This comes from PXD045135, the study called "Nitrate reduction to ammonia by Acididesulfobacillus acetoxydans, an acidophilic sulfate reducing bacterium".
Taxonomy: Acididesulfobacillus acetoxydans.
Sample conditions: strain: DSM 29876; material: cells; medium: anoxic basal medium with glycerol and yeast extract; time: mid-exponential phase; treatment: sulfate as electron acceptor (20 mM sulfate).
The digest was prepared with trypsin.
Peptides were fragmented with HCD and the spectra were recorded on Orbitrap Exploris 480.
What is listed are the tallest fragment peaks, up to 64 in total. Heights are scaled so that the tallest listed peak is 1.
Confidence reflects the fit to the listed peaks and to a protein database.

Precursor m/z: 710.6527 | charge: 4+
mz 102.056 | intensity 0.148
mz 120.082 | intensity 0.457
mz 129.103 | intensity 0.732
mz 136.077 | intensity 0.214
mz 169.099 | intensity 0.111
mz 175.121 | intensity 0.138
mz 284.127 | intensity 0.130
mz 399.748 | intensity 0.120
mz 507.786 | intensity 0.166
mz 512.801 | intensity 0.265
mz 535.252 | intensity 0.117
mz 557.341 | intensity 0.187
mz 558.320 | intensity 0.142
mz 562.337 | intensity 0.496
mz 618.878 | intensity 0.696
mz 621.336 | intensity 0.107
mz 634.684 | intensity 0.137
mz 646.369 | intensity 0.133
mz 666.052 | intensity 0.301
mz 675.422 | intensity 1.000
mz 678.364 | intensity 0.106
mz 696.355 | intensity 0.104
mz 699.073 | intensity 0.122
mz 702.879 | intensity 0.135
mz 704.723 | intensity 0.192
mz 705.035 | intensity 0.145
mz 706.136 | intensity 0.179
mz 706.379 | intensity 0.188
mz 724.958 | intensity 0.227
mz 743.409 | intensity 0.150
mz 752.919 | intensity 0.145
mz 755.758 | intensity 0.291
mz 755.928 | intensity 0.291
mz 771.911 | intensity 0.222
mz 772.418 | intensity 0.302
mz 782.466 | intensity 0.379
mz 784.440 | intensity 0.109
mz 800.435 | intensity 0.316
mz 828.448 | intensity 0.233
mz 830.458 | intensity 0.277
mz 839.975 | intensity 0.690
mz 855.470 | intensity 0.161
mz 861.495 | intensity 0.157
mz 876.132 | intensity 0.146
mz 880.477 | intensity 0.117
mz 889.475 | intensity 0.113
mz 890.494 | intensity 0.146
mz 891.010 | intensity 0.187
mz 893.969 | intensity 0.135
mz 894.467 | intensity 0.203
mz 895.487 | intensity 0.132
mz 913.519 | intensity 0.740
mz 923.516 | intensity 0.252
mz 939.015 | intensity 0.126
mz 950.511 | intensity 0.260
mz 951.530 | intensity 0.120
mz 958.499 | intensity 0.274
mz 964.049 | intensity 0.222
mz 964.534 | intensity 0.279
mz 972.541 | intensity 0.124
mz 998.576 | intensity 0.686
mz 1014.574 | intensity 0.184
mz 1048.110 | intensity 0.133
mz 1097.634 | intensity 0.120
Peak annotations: 102.056 [immonium E]; 120.082 [immonium F]; 169.099 [internal PA]; 175.121 [y1]; 507.786 [b10^2]; 512.801 [y9^2]; 557.341 [b5]; 562.337 [y10^2]; 618.878 [y11^2]; 675.422 [y12^2]; 696.355 [b13^2]; 724.958 [y13^2]; 743.409 [b7]; 782.466 [y14^2]; 800.435 [b8]; 839.975 [y15^2]; 913.519 [b9]; 964.049 [y17^2]; 1014.574 [b10]
Match: SSRIIGEGLTFDDVLLVPARSEVLPR
Probability: 99%
Chemical formula: C126H211N35O39
Error: +7.5 ppm
Matched intensity: 43%
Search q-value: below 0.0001
Species: Acididesulfobacillus acetoxydans